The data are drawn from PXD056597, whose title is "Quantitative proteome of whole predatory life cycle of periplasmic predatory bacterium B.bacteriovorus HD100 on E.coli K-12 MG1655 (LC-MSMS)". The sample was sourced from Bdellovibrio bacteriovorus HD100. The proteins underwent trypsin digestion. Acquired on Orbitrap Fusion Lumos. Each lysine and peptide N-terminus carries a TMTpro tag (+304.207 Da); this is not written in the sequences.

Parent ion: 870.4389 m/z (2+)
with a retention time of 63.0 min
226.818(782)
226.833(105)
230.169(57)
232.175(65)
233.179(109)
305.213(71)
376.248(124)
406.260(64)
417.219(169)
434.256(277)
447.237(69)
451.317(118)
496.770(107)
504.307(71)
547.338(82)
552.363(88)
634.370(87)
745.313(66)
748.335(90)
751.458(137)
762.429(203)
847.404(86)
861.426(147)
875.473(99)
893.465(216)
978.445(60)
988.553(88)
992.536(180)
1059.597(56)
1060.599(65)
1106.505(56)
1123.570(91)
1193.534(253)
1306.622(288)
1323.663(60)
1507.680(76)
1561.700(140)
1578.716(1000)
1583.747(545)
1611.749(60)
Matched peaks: 417.219 = y3, 748.335 = y6, 847.404 = y7, 978.445 = y8, 1106.505 = y9, 1193.534 = y10, 1306.622 = y11, 434.256 = b1, 547.338 = b2, 634.370 = b3, 762.429 = b4, 893.465 = b5, 992.536 = b6, 1123.570 = b7, 1323.663 = b9, 406.260 = a1, 861.426 = p-H2O²⁺, 305.213 = whole tag
Candidates, best first:
1. ELSQMVMAEQNR: 99%
Mods: only the fixed ones
Chemical formula: C65[13C]7H123N19[15N]2O24S2
Theoretical neutral mass: 1738.8667 Da
Intensity explained: 38%
Taxon: Bdellovibrio bacteriovorus
Precursor neutral mass: 1738.863 Da